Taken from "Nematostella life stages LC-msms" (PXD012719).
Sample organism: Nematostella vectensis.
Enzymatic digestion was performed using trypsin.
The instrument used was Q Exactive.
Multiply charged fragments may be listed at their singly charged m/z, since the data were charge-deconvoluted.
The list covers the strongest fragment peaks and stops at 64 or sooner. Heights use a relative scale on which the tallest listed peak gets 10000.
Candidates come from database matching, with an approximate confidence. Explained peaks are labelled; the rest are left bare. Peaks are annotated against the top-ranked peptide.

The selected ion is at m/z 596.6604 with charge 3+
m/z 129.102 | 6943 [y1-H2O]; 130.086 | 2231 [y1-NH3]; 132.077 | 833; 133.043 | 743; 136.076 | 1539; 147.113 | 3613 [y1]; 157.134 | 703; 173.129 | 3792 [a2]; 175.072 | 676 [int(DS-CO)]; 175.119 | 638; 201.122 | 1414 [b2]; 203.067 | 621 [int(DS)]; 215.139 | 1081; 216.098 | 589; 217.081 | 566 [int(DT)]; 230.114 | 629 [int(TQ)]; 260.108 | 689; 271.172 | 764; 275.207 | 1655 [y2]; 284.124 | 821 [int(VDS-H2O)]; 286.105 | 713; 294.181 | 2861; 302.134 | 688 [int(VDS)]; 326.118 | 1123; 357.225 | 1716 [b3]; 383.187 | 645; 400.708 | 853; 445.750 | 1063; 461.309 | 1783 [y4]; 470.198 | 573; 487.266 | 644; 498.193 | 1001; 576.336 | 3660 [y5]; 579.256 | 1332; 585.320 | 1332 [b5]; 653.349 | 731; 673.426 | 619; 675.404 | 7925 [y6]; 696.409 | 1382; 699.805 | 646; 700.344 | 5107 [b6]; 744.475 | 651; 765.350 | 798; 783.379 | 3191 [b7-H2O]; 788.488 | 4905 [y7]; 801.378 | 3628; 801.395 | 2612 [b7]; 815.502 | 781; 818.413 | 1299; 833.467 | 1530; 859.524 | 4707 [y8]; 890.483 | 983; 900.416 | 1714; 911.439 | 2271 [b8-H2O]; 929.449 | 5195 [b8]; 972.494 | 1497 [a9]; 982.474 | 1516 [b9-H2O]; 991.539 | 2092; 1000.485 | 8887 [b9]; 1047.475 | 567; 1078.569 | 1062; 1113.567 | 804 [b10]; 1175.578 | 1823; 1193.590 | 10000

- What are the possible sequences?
  SIRPMDTQAIVDSVKK 0.99

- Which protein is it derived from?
  Pyruvate dehydrogenase E1 component subunit beta (NEMVEDRAFT_v1g236978, A7S6S9), residues 274 to 289.